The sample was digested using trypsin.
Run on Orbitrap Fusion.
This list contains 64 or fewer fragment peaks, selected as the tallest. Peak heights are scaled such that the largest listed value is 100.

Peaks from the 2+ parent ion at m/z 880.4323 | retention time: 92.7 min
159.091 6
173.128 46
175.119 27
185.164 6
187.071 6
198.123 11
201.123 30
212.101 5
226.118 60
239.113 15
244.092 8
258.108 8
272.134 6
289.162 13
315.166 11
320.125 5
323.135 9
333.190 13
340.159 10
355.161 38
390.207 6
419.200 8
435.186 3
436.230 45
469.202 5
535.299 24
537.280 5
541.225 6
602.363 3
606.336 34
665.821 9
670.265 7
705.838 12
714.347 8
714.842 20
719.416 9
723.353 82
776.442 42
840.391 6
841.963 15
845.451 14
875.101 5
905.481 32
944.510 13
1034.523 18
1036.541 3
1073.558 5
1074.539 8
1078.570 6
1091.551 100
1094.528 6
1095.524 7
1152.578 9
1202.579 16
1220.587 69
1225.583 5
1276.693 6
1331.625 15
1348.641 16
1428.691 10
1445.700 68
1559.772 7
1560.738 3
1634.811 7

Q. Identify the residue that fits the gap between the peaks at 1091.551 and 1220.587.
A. The gap comes to 129.036. The residue that fits is glutamate (E), residue mass 129.043.

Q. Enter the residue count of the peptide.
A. 16 residues.

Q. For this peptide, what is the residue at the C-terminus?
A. Arginine (R)

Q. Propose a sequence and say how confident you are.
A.
1) SLNPQEGEEGLAVFNR	0.99

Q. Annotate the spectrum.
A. 173.128 a2, 175.119 y1, 187.071 EG internal, 198.123 PQ-28 internal, 201.123 b2, 212.101 NP internal, 226.118 PQ internal, 258.108 QE internal, 272.134 y2-17, 289.162 y2, 315.166 b3, 340.159 NPQ internal, 355.161 PQE internal, 419.200 y3-17, 436.230 y3, 469.202 NPQE internal, 535.299 y4, 541.225 PQEGE internal, 606.336 y5, 665.821 y12-18^2, 670.265 PQEGEE internal, 714.347 y13-18^2, 714.842 y13-17^2, 719.416 y6, 723.353 y13^2, 776.442 y7, 905.481 y8, 1034.523 y9, 1091.551 y10, 1202.579 y11-18, 1220.587 y11, 1331.625 y12-17, 1348.641 y12, 1445.700 y13
Further peaks fit a co-eluting peptide: HTVAQANATLDENGKFVNELVNTR (3+), giving 239.113 b2, 390.207 y3, 537.280 b5, 602.363 y5, 845.451 y7, 944.510 y8, 1276.693 y11, 1634.811 y14